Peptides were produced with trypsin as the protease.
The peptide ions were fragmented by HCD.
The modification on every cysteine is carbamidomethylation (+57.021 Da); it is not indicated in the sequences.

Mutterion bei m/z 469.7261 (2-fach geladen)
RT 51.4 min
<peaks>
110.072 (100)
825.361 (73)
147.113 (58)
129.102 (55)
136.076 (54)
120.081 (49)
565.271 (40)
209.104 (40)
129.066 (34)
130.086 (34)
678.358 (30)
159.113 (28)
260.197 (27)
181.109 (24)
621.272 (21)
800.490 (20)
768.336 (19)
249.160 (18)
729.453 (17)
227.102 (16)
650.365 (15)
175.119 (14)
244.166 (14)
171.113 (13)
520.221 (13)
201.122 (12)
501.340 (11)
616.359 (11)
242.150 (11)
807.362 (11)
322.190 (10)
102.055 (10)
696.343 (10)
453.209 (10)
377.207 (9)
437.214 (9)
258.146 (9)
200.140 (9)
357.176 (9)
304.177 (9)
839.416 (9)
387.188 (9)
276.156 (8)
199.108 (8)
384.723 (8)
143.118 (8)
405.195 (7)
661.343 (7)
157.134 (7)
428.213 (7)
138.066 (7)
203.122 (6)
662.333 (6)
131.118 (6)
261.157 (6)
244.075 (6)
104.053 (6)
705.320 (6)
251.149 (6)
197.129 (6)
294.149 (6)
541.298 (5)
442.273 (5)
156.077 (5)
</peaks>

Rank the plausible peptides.
IGFTDEEK
Certainty: high
Lower-ranked matches: none

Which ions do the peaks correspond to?
102.055 -> immonium E, 120.081 -> immonium F, 129.102 -> y1-18, 130.086 -> y1-17, 143.118 -> a2, 147.113 -> y1, 171.113 -> b2, 258.146 -> y2-18, 276.156 -> y2, 387.188 -> y3-18, 405.195 -> y3, 520.221 -> y4, 621.272 -> y5, 768.336 -> y6, 807.362 -> y7-18, 825.361 -> y7
Further peaks fit a co-eluting peptide: HAIDAGILK, 2+, precursor 469.28. Ions: 209.104 -> b2, 260.197 -> y2, 322.190 -> b3, 437.214 -> b4, 501.340 -> y5, 565.271 -> b6, 678.358 -> b7, 729.453 -> y7, 800.490 -> y8